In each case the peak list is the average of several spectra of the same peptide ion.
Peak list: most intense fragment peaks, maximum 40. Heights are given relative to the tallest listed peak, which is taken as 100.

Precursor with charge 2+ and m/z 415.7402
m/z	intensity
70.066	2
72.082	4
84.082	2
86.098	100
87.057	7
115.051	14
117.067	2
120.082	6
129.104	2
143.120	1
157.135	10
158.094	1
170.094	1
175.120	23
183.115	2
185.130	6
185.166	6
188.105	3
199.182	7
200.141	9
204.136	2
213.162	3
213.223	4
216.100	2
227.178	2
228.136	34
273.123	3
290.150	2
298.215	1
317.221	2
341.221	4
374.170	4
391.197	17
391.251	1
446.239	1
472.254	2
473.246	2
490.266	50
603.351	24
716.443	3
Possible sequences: {"(carb)-ALIVTDR": 0.99}
Elemental formula: C35H63N11O12 | Source protein: Bifunctional aldehyde-alcohol dehydrogenase AdhE (adhE, P0A9Q7) | Position in protein: 482-488
Fragment assignments:
72.082	imm(V)
86.098	imm(L/I)
87.057	a1
115.051	b1
158.094	y1-NH3
175.120	y1
185.166	internal IV-CO
199.182	internal LI-CO
200.141	a2
213.162	internal IV
227.178	internal LI
228.136	b2
273.123	y2-NH3
290.150	y2
341.221	b3
374.170	y3-NH3
391.197	y3
472.254	y4-H2O
490.266	y4
603.351	y5
716.443	y6

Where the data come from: The origin of the sample is Escherichia coli. Ions fragmented via HCD.